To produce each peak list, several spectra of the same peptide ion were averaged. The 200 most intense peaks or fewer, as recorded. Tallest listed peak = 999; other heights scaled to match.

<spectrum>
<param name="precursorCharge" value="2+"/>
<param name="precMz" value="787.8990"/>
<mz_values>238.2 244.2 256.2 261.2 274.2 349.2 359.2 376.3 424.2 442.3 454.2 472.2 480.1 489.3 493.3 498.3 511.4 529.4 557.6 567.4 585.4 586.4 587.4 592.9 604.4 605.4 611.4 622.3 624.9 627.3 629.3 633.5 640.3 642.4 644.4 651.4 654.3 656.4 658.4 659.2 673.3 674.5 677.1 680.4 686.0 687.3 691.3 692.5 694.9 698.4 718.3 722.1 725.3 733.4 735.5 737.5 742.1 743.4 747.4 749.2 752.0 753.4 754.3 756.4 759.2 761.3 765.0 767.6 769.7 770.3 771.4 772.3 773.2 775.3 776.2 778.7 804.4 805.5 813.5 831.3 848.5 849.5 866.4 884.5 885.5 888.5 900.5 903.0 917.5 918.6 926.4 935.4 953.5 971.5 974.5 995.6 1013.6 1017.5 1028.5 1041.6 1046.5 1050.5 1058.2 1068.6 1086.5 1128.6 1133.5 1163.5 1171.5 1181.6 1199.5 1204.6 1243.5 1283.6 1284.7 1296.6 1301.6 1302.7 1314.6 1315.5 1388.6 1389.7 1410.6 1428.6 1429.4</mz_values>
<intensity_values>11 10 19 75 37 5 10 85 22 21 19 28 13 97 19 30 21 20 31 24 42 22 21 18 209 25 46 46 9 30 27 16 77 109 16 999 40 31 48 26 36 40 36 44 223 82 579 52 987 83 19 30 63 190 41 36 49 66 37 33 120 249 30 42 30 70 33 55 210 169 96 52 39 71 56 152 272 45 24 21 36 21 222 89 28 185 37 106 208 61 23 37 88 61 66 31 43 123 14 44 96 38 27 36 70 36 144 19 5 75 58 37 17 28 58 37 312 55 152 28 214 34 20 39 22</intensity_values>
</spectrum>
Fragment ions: y2+ = 261.2, b3+ = 274.2, y3+ = 376.3, b5-H2O+ = 424.2, b5+ = 442.3, y4-NH3+ = 472.2, y4+ = 489.3, y5+ = 604.4, y5+ 13C = 605.4, b7-H2O+ = 640.3, y12-H2O++ = 642.4, y12++ = 651.4, b7+ = 658.4, y6-H2O+ = 673.3, y13-H2O++ = 686.0, y6+ = 691.3, y13++ = 694.9, a8+ = 743.4, b8-H2O+ = 753.4, b8-H2O+ 13C = 754.3, b8+ = 771.4, b8+ 13C = 772.3, precursor-H2O++ = 778.7, y7+ = 804.4, y7+ 13C = 805.5, b9-H2O+ = 866.4, b9+ = 884.5, b9+ 13C = 885.5, y8-NH3+ = 900.5, y8+ = 917.5, y8+ 13C = 918.6, b10-H2O+ = 953.5, b10+ = 971.5, y9-H2O+ = 1028.5, y9+ = 1046.5, b11+ = 1086.5, y10+ = 1133.5, b12-H2O+ = 1181.6, b12+ = 1199.5, y11+ = 1204.6, y12-H2O+ = 1283.6, y12-NH3+ = 1284.7, b13-H2O+ = 1296.6, y12+ = 1301.6, y12+ 13C = 1302.7, b13+ = 1314.6, b13+ 13C = 1315.5, y13+ = 1388.6, y13+ 13C = 1389.7, b14-H2O+ = 1410.6, b14+ = 1428.6, b14+ 13C = 1429.4
Proposed peptides:
- SVSPASEILSDLDNK (prob. 0.99)
Calculated monoisotopic mass: 1573.7835 Da
Bonds covered: 13 of 14
Source protein: General negative regulator of transcription subunit 1 (not1, P87112)
Order not shown by the fragments: S1-V2

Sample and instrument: Taxon: Schizosaccharomyces pombe. Which fragmentation method? CID. MS2 resolution: low (0.5 m/z tolerance).